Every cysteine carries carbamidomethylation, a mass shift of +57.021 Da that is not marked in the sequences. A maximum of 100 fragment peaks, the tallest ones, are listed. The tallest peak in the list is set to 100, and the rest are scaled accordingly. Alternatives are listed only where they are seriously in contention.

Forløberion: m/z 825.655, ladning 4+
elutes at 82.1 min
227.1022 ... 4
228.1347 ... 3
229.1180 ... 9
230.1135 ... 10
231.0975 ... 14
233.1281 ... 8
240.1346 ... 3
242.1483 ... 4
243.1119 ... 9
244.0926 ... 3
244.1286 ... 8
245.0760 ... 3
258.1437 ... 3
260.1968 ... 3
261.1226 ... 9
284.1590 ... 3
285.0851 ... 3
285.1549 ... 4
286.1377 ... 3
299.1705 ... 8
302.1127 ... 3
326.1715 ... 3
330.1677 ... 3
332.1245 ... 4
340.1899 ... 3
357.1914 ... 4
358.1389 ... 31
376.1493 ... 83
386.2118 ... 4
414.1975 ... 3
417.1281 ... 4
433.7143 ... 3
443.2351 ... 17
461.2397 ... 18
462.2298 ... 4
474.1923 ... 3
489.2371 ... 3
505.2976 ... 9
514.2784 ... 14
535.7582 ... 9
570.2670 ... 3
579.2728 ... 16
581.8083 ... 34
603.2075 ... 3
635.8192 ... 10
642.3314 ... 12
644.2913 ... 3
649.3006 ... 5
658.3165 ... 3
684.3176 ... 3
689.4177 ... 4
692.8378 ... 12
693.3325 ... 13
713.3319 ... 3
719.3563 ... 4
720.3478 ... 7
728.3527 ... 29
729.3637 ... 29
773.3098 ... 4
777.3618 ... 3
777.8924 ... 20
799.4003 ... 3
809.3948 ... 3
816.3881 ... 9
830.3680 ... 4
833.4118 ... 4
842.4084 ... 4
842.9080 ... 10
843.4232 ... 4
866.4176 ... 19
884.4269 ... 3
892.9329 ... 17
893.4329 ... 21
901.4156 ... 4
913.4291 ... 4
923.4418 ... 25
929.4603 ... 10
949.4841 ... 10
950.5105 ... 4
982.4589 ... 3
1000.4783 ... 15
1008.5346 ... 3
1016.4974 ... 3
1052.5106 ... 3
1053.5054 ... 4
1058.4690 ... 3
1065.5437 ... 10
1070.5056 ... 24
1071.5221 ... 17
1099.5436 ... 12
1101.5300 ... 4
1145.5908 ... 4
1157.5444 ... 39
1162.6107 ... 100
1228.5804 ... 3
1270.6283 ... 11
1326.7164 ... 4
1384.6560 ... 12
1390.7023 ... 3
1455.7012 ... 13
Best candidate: GLWDDDAKVVESSLTEVANLSFGHSQAGPNR
Assignment confidence: 0.99
Modifications: none
Chemical formula: C142H219N41O50
Backbone bonds with an ion: 23 of 30
Fragment matches:
y3: 386.21
y4: 443.24
y5: 514.28
y6: 642.33
y7: 729.36
y8: 866.42
y8 2+: 433.71
y9: 923.44
y9 2+: 462.23
y10: 1070.51
y10 2+: 535.76
y11: 1157.54
y11 2+: 579.27
y12: 1270.63
y12 2+: 635.82
y13: 1384.66
y13 2+: 692.84
y14: 1455.70
y14 2+: 728.35
y15 2+: 777.89
y16 2+: 842.41
y17 2+: 892.93
y18 2+: 949.48
b3: 357.19
b7: 773.31
b8: 901.42
b9: 1000.48
b10: 1099.54
b11: 1228.58
b12 2+: 658.32
b26 3+: 929.46
y10-H2O: 1052.51
y10-NH3: 1053.51
y11-H2O 2+: 570.27
y13-NH3 2+: 684.32
y14-H2O 2+: 719.36
y16-H2O 2+: 833.41
y17-NH3 2+: 884.43
b9-H2O: 982.46
b12-H2O 2+: 649.30
int(NL): 228.13
int(VE): 229.12
int(TE): 231.10
int(VAN): 285.15
int(ANL): 299.17
int(WD): 302.11
int(TEV): 330.17
int(EVAN): 414.20
y17 2+ M+1: 893.43

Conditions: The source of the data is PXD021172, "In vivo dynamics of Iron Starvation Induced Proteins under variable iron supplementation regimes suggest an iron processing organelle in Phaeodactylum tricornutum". Organism: Phaeodactylum tricornutum. Recorded for this sample: material: cells. Digestion: trypsin. Tandem mass spectra were obtained on Q Exactive Plus.